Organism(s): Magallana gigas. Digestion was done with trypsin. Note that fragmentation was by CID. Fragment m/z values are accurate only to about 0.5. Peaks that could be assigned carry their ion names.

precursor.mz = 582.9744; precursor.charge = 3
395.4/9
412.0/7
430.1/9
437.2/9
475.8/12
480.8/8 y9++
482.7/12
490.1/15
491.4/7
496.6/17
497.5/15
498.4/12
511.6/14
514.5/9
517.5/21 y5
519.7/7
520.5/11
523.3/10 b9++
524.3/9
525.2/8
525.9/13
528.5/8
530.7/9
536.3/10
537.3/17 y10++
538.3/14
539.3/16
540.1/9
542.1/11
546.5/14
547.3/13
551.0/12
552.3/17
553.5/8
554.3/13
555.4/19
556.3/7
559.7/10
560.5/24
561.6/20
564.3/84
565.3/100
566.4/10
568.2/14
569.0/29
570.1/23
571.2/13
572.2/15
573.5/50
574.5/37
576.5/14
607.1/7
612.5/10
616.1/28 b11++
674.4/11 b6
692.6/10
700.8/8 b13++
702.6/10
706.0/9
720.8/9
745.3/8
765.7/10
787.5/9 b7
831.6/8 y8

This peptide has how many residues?
The peptide is 16 residues long.

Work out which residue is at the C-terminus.
K (lysine).

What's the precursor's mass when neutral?
Neutral mass: 1745.901 Da; formula: (m/z − 1.00728) × 3.

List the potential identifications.
KGFNINIEENAGLEAK, 99%

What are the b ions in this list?
b6, b7, b9, b11 and b13.

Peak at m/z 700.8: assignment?
mz=700.8; ion=b13++; description=the first 13 residues (KGFNINIEENAGL), charge 2+

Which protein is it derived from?
NAD(P) transhydrogenase, mitochondrial (CGI_10012611, K1QU53), residues 81 to 96.